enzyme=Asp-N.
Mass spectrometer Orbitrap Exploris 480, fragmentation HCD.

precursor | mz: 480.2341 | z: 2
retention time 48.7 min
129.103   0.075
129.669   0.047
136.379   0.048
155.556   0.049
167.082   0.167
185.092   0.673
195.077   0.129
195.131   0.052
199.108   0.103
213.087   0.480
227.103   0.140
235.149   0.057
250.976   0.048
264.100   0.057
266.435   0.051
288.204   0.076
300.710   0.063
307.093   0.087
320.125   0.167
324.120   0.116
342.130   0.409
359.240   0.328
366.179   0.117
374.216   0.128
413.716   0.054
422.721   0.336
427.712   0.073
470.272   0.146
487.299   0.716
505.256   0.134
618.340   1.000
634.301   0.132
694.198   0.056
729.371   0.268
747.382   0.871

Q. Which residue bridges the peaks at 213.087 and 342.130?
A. Here the gap is 129.043, a match for glutamate (E) with its residue mass of 129.043.

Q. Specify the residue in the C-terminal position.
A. L/I, leucine or isoleucine.

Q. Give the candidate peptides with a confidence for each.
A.
1. DPEMQARL: 99%

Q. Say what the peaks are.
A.
a2	185.092
b2-H2O	195.077
int PE-CO	199.108
b2	213.087
int PE	227.103
y2	288.204
b3-H2O	324.120
b3	342.130
y3	359.240
y7-H2O++	413.716
y7++	422.721
y4-NH3	470.272
y4	487.299
y5	618.340
y6-H2O	729.371
y6	747.382

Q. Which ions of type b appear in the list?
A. b2 and b3.

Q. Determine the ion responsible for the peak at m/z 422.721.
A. m/z 422.721: y7++, the last 7 residues (PEMQARL), charge 2+.